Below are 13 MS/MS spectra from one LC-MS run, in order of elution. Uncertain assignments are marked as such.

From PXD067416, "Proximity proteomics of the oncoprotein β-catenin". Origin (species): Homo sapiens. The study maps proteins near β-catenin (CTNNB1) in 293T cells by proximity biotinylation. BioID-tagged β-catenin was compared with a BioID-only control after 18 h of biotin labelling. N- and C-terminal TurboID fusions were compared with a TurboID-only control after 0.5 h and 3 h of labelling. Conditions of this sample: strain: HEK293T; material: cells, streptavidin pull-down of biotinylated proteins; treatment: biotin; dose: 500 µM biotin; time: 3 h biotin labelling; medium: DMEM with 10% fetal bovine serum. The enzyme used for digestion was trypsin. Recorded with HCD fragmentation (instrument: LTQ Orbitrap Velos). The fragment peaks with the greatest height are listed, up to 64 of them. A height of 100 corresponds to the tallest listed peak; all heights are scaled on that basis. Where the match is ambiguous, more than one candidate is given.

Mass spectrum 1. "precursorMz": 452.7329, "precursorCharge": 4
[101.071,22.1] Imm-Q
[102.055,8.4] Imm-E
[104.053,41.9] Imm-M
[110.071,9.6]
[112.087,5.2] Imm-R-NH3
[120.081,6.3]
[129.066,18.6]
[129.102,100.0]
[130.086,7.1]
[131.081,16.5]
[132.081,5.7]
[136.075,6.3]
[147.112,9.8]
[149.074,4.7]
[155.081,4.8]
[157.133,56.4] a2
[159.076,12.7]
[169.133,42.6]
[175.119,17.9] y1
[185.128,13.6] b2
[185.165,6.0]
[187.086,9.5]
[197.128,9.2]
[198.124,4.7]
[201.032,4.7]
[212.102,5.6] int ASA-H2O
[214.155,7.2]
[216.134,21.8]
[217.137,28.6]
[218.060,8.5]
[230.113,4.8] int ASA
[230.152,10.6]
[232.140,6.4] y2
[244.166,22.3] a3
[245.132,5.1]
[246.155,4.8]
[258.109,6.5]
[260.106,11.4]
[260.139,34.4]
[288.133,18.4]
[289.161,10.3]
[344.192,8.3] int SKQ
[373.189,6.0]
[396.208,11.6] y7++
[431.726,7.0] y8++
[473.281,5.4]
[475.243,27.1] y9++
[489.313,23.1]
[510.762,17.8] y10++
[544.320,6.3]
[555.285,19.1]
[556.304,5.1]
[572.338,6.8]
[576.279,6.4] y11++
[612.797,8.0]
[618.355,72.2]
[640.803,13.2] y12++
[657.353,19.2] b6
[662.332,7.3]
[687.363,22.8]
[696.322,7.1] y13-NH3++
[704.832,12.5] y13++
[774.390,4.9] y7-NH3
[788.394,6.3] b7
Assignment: ALSKQEMASASSSQR(me)GR
Probability correct: 0.80

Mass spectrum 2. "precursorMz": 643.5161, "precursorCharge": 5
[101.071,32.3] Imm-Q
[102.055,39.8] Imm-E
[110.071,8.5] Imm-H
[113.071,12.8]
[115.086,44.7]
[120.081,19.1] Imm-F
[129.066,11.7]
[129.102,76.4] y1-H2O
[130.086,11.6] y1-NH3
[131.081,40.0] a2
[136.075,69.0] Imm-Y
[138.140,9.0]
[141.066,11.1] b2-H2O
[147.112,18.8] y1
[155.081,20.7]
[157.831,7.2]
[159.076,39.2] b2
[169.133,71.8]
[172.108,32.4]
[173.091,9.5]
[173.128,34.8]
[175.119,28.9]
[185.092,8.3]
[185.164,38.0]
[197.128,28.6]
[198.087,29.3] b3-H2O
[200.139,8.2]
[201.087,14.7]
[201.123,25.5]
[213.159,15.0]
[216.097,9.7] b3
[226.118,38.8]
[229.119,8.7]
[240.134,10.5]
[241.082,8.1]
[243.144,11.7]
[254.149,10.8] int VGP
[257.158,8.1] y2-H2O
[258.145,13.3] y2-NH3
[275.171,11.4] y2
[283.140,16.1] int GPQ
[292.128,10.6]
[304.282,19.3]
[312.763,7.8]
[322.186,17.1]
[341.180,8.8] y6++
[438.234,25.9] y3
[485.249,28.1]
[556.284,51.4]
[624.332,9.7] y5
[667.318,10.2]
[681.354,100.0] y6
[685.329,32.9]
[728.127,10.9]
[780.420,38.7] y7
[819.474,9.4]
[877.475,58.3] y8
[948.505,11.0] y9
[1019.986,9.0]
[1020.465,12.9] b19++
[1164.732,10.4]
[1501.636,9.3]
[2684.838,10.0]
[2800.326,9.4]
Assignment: ASGAN(deam)YSFHKESGRFQDVGPQAPVGSVYQK picked at isotope +1
Probability correct: 0.45
Lower-ranked matches: ASGANYSFHKESGRFQDVGPQAPVGSVYQK picked at isotope +2 - 0.30; ASGANYSFHKESGRFQ(deam)DVGPQAPVGSVYQK picked at isotope +1 - 0.10
The 1 Da shift has two readings: isotope or deamidation.
Protein: Drebrin-like protein (DBNL, Q9UJU6)
Organism: Homo sapiens

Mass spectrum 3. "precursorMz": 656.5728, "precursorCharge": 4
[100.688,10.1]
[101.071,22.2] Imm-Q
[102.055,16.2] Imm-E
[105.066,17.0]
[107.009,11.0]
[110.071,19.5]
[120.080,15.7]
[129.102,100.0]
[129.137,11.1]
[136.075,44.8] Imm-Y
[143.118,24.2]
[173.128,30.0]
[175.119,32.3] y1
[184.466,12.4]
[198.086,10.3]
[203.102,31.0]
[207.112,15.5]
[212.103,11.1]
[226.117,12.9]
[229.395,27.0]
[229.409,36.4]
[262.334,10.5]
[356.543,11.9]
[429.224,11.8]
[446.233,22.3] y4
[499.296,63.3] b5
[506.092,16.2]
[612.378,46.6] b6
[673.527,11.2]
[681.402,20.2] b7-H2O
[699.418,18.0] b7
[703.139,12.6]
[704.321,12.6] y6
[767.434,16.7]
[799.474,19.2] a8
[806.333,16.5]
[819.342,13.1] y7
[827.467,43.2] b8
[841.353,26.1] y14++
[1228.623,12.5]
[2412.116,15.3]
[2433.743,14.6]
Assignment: RSLAALSQIAYQRNDDDEEEAAR picked at isotope +2
Probability correct: 0.85
Formula: C107H173N35O42
Matched intensity: 42%
Protein: Isoform 3 of Caldesmon (CALD1, Q05682-3)
Organism: Homo sapiens
Residues whose order the peaks leave open: R1-A5, A10-D16, E20-A22

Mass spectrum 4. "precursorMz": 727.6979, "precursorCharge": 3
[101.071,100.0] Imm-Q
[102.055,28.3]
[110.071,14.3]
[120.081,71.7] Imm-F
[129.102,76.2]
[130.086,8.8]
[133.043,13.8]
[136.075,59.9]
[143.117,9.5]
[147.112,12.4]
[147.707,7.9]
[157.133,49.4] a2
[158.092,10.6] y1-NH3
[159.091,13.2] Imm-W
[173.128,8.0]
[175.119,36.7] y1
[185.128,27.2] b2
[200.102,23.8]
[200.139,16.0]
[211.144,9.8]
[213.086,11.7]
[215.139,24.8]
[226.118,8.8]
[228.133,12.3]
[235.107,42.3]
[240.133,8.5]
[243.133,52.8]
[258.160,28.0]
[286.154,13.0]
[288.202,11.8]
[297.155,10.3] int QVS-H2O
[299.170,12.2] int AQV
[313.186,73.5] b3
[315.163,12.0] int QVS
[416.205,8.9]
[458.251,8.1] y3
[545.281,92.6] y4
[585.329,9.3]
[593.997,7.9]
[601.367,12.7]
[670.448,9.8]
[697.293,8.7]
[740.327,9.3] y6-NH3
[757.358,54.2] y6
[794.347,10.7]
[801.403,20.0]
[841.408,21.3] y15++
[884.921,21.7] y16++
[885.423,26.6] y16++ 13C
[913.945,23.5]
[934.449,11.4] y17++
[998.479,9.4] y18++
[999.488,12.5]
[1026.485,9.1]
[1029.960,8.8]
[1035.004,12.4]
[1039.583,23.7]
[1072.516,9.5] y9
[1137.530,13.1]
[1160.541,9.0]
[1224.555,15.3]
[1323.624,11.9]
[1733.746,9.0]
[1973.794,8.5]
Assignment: IAQVSPGPRDSPAFPDSPWR picked at isotope +1
Probability correct: 0.90
Formula: C98H146N28O29
Matched intensity: 48%
Protein: Inner centromere protein (INCENP, Q9NQS7)
Organism: Homo sapiens
Residues whose order the peaks leave open: I1-A2, P6-S11, P12-F14, P15-D16, P18-W19

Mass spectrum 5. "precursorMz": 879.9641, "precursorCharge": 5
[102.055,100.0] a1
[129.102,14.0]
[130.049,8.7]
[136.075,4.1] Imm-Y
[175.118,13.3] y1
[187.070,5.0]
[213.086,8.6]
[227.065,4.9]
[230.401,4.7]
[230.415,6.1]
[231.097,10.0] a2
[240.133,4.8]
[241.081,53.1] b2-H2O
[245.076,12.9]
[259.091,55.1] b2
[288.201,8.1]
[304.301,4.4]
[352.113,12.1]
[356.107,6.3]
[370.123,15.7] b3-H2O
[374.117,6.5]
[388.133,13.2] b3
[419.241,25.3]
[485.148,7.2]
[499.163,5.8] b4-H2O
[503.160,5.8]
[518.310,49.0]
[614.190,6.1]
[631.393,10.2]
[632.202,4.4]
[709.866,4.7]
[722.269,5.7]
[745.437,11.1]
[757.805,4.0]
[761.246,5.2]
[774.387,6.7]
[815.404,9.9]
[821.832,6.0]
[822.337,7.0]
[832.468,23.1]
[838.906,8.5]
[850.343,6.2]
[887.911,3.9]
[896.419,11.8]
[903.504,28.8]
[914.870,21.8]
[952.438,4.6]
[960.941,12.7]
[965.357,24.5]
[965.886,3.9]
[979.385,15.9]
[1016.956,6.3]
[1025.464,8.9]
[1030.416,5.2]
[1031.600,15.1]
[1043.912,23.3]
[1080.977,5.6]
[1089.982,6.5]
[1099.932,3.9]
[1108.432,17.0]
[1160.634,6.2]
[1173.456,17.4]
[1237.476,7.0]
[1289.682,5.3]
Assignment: EEEEEEEEEGTYHC(cam)TEC(cam)EDSFDNLGELHGHFMLHAR picked at isotope +1
Probability correct: 0.45
Lower-ranked matches: EEEEEEEEEGTYHC(cam)TEC(cam)EDSFDN(deam)LGELHGHFMLHAR - 0.05
The 1 Da shift has two readings: isotope or deamidation.

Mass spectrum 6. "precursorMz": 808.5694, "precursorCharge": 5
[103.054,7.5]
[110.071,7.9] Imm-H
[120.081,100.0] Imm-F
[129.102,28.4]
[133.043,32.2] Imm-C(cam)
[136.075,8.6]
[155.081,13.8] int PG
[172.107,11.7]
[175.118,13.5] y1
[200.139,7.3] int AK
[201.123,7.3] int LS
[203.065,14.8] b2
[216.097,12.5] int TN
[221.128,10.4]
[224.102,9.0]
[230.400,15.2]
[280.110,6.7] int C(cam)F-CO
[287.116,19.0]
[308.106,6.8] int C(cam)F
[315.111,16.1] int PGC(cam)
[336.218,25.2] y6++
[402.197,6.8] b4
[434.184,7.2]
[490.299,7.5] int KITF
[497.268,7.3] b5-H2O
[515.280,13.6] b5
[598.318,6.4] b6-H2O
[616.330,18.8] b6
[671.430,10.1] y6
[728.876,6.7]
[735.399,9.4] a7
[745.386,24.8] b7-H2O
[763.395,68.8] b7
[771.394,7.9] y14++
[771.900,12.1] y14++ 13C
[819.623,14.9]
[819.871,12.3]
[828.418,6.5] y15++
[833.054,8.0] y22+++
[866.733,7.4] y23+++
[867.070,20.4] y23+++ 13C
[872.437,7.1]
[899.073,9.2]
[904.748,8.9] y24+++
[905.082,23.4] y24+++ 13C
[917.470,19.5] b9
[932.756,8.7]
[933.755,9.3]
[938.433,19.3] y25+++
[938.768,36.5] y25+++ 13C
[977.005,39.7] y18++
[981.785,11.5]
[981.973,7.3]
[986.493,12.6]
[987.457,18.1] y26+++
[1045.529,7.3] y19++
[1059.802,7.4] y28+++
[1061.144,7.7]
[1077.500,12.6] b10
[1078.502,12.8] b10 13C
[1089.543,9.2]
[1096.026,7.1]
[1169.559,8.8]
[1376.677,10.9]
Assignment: SDAKITFPGC(cam)FTNTC(cam)C(cam)SHPLSNPAELEESDALGVRR picked at isotope +2
Probability correct: 0.50
Lower-ranked matches: SDAKITFPGC(cam)FTN(deam)TC(cam)C(cam)SHPLSNPAELEESDALGVRR picked at isotope +1 - 0.50
The 1 Da shift has two readings: isotope or deamidation.
Protein: Isopentenyl-diphosphate Delta-isomerase 1 (IDI1, Q13907)
Organism: Homo sapiens

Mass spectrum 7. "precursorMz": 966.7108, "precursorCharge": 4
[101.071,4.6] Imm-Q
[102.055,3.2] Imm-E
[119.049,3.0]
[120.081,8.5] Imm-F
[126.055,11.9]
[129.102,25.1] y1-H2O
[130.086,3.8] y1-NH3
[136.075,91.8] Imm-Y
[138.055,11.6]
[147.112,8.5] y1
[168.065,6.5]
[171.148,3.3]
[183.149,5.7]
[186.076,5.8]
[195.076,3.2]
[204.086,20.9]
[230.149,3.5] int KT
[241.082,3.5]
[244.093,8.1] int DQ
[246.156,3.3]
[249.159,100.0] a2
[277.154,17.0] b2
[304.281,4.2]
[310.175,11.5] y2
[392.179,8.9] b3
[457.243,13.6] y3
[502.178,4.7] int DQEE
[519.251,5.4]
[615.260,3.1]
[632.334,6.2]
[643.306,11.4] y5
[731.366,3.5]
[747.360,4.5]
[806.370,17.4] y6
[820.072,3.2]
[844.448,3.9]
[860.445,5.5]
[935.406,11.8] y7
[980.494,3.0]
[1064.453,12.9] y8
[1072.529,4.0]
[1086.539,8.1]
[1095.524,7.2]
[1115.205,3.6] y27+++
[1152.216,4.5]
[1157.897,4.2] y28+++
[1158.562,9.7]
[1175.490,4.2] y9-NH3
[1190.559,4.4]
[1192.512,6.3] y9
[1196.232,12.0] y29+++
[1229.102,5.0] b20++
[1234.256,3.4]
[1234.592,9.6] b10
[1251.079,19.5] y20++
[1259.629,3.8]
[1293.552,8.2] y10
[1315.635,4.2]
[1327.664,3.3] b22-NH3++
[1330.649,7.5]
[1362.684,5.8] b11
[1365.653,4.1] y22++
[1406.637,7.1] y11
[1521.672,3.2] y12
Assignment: YIDQEELNKTKPIWTRNPDDITQEEYGEFYK picked at isotope +1
Probability correct: 0.90
Formula: C174H256N42O58
Matched intensity: 72%
Protein: Heat shock protein HSP 90-beta (HSP90AB1, P08238)
Organism: Homo sapiens
Residues whose order the peaks leave open: Y1-I2, E5-K9, P12-D19, G27-E28

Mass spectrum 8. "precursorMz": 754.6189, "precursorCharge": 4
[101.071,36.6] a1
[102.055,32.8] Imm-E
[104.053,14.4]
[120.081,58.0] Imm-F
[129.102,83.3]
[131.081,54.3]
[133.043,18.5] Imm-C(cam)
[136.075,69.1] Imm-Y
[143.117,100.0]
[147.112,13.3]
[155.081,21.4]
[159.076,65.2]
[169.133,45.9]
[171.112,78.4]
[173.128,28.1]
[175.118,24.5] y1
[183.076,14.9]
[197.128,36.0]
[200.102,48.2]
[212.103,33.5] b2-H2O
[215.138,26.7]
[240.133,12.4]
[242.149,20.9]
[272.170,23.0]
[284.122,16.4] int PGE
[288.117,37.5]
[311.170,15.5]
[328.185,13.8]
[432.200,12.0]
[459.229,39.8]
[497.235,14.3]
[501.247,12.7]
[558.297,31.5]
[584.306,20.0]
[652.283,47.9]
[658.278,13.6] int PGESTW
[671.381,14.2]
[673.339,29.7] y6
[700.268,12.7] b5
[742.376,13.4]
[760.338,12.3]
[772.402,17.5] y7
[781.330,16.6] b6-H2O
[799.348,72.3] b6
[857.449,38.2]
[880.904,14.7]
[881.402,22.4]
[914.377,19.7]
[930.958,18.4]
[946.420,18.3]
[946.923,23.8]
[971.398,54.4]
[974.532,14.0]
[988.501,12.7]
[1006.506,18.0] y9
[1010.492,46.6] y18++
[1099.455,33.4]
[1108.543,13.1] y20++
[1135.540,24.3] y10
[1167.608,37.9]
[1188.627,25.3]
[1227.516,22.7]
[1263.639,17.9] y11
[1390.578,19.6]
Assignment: QTFYC(cam)VPVPGESTWVKEAYVNANQAR picked at isotope +1
Probability correct: 0.90
Formula: C135H200N36O41S
Matched intensity: 30%
Protein: Mini-chromosome maintenance complex-binding protein (MCMBP, Q9BTE3)
Organism: Homo sapiens
Residues whose order the peaks leave open: Q1-C5, P7-V8, P9-V15, A18-Y19, N21-A25

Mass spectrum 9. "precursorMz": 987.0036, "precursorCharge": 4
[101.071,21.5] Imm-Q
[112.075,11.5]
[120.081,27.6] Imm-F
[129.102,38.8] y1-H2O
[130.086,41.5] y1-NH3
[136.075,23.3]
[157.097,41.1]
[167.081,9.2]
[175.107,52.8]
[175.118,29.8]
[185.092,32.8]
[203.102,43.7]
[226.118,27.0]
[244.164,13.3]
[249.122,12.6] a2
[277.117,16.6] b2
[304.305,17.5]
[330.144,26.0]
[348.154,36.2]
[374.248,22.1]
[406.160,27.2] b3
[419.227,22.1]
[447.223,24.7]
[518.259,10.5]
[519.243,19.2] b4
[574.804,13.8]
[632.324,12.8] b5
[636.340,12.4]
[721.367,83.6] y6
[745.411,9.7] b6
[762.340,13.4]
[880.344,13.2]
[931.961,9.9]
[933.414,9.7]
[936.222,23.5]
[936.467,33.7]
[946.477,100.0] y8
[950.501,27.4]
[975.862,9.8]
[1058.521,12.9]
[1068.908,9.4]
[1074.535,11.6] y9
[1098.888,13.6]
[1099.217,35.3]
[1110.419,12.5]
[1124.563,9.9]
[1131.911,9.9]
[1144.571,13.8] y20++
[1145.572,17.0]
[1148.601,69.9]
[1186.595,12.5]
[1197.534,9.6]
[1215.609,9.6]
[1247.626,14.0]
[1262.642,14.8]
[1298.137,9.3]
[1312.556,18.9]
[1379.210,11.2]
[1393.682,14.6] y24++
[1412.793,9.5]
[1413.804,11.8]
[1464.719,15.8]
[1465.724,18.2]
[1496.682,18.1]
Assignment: FEELLLQASKELQQAQTTRPESTQ(deam)IQPQPGFC(cam)IK
Probability correct: 0.35
Lower-ranked matches: FEELLLQASKELQQAQ(deam)TTRPESTQIQPQPGFC(cam)IK - 0.20; FEELLLQASKELQQAQTTRPESTQIQPQPGFC(cam)IK picked at isotope +1 - 0.15; FEELLLQASKELQQAQTTRPESTQIQ(deam)PQPGFC(cam)IK - 0.05

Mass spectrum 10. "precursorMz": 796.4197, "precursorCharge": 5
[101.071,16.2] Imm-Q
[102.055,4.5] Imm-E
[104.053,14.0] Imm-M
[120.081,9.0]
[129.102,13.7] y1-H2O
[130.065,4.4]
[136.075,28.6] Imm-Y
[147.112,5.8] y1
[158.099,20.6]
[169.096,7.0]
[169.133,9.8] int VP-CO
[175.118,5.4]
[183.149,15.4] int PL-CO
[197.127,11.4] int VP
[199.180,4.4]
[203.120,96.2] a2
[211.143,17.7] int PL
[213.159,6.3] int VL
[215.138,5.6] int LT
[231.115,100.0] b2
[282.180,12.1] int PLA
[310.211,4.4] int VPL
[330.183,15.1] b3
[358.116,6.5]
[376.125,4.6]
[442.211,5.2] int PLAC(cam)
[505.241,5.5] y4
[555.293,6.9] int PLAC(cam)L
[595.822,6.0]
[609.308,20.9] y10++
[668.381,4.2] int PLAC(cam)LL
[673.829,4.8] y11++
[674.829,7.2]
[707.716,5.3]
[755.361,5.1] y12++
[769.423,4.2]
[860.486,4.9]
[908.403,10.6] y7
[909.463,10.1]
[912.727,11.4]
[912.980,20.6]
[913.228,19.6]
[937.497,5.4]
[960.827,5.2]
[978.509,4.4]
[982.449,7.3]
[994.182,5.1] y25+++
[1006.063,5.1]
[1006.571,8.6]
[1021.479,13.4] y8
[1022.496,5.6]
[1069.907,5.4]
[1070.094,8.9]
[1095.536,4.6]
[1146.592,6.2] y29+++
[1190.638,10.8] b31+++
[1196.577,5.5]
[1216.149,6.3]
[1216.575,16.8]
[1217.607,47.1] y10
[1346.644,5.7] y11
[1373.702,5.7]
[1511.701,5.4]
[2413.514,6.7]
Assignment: MVVPLAC(cam)LLTPLKERPDLPPVQYEPVLC(cam)SRPTC(cam)K picked at isotope +1
Probability correct: 0.80
Lower-ranked matches: MVVPLAC(cam)LLTPLKERPDLPPVQ(deam)YEPVLC(cam)SRPTC(cam)K - 0.05
The 1 Da shift has two readings: isotope or deamidation.
Protein: Protein transport protein Sec23B (SEC23B, Q15437)
Organism: Homo sapiens

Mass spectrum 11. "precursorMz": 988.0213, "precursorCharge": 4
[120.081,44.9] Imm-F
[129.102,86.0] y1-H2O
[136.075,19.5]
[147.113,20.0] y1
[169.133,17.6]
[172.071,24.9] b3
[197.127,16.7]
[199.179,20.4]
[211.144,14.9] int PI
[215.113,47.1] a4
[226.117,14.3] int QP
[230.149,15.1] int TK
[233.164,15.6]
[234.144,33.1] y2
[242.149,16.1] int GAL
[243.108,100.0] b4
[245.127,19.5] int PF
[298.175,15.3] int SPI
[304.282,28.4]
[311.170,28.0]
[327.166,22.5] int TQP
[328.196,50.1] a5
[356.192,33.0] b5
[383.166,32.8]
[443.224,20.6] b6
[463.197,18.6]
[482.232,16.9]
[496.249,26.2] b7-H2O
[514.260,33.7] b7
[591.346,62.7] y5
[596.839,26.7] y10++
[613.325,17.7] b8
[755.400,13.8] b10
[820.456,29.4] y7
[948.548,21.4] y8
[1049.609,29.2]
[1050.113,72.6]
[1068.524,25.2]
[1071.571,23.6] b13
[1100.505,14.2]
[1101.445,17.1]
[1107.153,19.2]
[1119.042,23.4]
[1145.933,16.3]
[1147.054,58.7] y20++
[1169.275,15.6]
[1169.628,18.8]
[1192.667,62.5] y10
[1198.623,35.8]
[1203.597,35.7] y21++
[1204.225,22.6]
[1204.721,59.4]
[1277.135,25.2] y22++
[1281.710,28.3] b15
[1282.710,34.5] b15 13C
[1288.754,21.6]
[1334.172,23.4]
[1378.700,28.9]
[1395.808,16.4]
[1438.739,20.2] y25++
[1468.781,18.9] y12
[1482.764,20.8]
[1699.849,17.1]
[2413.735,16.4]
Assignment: GGGALSAVAATKSPIIFIGTGEHIDDFEPFKTQPFISK picked at isotope +2
Probability correct: 0.99
Formula: C182H280N44O54
Matched intensity: 61%
Protein: Signal recognition particle subunit SRP54 (SRP54, P61011)
Organism: Homo sapiens
Residues whose order the peaks leave open: T11-S13, P14-I15, G19-D26, F27-E28, P29-F30, T32-Q33, P34-I36

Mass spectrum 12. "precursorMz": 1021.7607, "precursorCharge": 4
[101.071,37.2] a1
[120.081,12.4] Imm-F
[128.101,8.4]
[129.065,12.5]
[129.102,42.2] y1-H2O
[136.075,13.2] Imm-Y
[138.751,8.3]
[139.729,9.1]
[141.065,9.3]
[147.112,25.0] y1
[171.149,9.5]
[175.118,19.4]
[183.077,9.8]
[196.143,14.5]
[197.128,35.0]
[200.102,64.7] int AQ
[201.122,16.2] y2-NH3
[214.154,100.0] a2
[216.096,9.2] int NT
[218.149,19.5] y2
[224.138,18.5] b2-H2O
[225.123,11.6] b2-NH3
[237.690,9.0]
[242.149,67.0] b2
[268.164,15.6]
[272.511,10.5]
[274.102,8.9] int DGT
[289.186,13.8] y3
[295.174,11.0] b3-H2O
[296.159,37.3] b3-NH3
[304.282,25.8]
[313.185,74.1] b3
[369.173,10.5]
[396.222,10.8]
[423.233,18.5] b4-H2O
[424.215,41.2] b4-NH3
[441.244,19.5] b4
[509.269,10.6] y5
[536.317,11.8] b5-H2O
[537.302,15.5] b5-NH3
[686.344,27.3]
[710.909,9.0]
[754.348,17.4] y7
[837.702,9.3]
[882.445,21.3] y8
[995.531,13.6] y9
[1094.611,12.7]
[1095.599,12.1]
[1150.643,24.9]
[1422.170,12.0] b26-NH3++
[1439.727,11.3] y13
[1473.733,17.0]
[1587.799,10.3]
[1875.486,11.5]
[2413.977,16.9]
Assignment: QLAQIDGTLSTIEFQREALENANTN(deam)TEVLKNMGYAAK picked at isotope +1
Probability correct: 0.30
Lower-ranked matches: QLAQIDGTLSTIEFQREALENANTNTEVLKNMGYAAK picked at isotope +2 - 0.30; QLAQIDGTLSTIEFQREALEN(deam)ANTNTEVLKNMGYAAK picked at isotope +1 - 0.15; QLAQIDGTLSTIEFQREALENAN(deam)TNTEVLKNMGYAAK picked at isotope +1 - 0.15
The 1 Da shift has two readings: isotope or deamidation.
Protein: Charged multivesicular body protein 4b (CHMP4B, Q9H444)
Organism: Homo sapiens

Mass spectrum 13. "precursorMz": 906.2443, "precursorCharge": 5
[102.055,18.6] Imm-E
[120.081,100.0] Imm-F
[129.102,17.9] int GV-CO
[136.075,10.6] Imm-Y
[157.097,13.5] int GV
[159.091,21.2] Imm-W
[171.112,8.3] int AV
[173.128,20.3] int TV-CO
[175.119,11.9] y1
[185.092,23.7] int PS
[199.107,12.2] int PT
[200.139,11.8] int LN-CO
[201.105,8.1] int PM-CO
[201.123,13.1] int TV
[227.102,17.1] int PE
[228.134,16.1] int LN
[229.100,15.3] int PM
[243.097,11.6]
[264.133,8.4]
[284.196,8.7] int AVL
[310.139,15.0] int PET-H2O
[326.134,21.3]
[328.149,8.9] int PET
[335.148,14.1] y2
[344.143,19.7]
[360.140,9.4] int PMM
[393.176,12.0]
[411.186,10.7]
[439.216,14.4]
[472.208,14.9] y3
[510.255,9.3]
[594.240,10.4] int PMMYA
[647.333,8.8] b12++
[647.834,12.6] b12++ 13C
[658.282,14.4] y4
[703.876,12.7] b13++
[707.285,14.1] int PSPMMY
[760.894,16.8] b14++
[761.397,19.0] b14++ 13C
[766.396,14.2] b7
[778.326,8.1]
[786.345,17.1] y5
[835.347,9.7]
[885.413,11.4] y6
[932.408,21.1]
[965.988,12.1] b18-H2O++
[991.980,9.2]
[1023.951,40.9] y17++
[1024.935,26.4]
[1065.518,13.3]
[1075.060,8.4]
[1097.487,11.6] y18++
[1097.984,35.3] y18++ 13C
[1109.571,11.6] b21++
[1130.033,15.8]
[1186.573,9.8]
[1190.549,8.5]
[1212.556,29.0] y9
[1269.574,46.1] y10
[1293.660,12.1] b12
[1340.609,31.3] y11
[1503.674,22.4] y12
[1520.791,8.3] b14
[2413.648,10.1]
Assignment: MKQHAAVLEEGVLNPETTVVAIFPSPMMYAGPTEVQWHC(cam)R picked at isotope +3
Probability correct: 0.90
Formula: C201H311N53O58S4
Matched intensity: 77%
Protein: Bifunctional 3'-phosphoadenosine 5'-phosphosulfate synthase 1 (PAPSS1, O43252)
Organism: Homo sapiens
Residues whose order the peaks leave open: M1-V7, L8-V12, P15-A21, P24-M28, P32-E34